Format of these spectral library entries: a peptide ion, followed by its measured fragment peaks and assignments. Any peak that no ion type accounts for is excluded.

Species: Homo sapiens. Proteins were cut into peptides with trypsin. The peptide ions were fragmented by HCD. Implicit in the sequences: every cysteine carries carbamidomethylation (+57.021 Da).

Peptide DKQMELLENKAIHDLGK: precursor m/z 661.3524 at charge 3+
(129.1028,73) = y1-H2O
(130.0869,7) = y1-NH3
(147.1133,13) = y1
(186.1244,9) = y2-H2O
(204.1349,26) = y2
(226.1192,100) = b2-H2O
(227.1027,5) = b2-NH3
(244.1297,44) = b2
(253.0936,8) = internal-HD
(260.1070,5) = internal-QM
(285.1570,5) = y5²⁺
(317.2192,81) = y3
(354.1784,17) = b3-H2O
(355.1642,6) = b3-NH3
(366.1790,6) = internal-IHD
(372.1888,34) = b3
(377.2170,5) = y7²⁺
(432.2466,24) = y4
(437.2182,6) = internal-AIHD
(498.2867,22) = y9²⁺
(503.2298,11) = b4
(551.2981,10) = y5-H2O
(562.8054,6) = y10²⁺
(569.3065,34) = y5
(619.3544,6) = y11²⁺
(623.0092,14) = y16³⁺
(623.3445,26) = y16³⁺ iso1
(632.2713,11) = b5
(655.3485,16) = parent-H2O³⁺
(655.6811,44) = parent-NH3³⁺
(675.8964,13) = y12²⁺
(682.3902,30) = y6
(740.4156,14) = y13²⁺
(745.3574,16) = b6
(753.4269,51) = y7
(797.4219,8) = y14-NH3²⁺
(805.9359,50) = y14²⁺
(833.4184,23) = b14²⁺
(858.4421,14) = b7
(860.9608,17) = y15-H2O²⁺
(861.4539,39) = y15-NH3²⁺
(869.9637,44) = y15²⁺
(870.4651,55) = y15²⁺ iso1
(987.4861,12) = b8
(995.5657,9) = y9
(1124.6132,8) = y10
Reliability: 0.99

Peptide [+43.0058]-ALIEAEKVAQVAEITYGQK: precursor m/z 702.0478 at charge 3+
(147.1124,11) = y1
(173.0914,6) = internal-EA-CO
(183.0769,7) = internal-EA-H2O
(200.1378,7) = a2
(201.0880,6) = internal-EA
(215.1380,8) = internal-IT
(228.1341,100) = b2
(243.1332,11) = internal-IE
(258.1443,11) = y2-NH3
(265.1187,7) = internal-TY
(313.2217,7) = a3
(314.1734,8) = internal-IEA
(330.1287,7) = internal-EAE
(332.1924,42) = y3
(341.2185,26) = b3
(428.2536,6) = internal-AEKV
(470.2612,12) = b4
(495.2565,29) = y4
(596.3049,33) = y5
(709.3909,24) = y6
(838.4309,26) = y7
(909.4639,56) = y8
(1008.5319,26) = y9
(1096.5972,9) = b10
(1207.6318,20) = y11
(1208.6340,22) = y11 iso1
(1306.6952,6) = y12
Reliability: 0.99

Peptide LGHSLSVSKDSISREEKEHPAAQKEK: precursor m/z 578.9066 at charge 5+
(129.1019,100) = y1-H2O
(130.0860,17) = y1-NH3
(141.1021,11) = internal-PA-CO
(147.1126,26) = y1
(169.0967,12) = internal-PA
(195.0872,25) = internal-GH
(216.1339,13) = internal-SK
(240.1335,24) = internal-PAA
(258.1441,17) = y2-H2O
(308.1705,27) = b3
(377.2153,12) = y7-H2O²⁺
(386.2205,99) = y7²⁺
(395.2011,18) = b4
(404.2509,11) = y3
(496.2873,13) = internal-PAAQK
(544.8851,13) = y24⁵⁺
(545.0848,34) = y24⁵⁺ iso1
(545.2850,33) = y24⁵⁺ iso2
(556.2846,14) = b11²⁺
(595.3175,20) = b6
(603.3438,34) = y5
(622.9933,17) = y16³⁺
(661.3352,53) = y17³⁺
(674.3833,23) = y6
(704.0323,19) = y18³⁺
(707.3594,14) = b19³⁺
(733.0426,25) = y19³⁺
(771.4338,54) = y7
(795.0752,19) = y21³⁺
(861.7885,14) = y23³⁺
Reliability: 0.99

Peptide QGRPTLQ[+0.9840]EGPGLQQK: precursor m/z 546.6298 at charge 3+
(127.0887,21) = internal-GP-CO
(129.1040,81) = y1-H2O
(130.0882,24) = y1-NH3
(147.1145,42) = y1
(155.0833,22) = internal-GP
(187.0735,9) = internal-EG
(199.1101,10) = internal-PT
(215.1418,23) = internal-TL
(241.0847,20) = internal-Q[+0.9840]E-H2O
(243.1370,19) = internal-LQ[+0.9840]
(258.1478,31) = y2-NH3
(259.0949,15) = internal-Q[+0.9840]E
(275.1746,21) = y2
(335.7014,42) = y6²⁺
(364.2133,8) = y7²⁺
(385.2231,16) = y3-H2O
(386.2091,26) = y3-NH3
(403.2351,18) = y3
(516.3200,21) = y4
(522.2885,9) = b5-H2O
(523.2695,46) = b5-NH3
(540.2976,27) = b5
(556.3108,9) = y5-NH3
(573.3428,75) = y5
(625.3860,21) = a6
(636.3544,60) = b6-NH3
(653.3804,51) = b6
(670.3970,100) = y6
(727.4197,96) = y7
(765.3977,51) = b7-NH3
(782.4231,59) = b7
(838.4502,21) = y8-H2O
(856.4627,34) = y8
(894.4445,16) = b8-NH3
(911.4772,41) = b8
(950.4807,16) = b9-H2O
(951.4629,21) = b9-NH3
(968.4922,45) = b9
(985.5075,8) = y9
Reliability: 0.99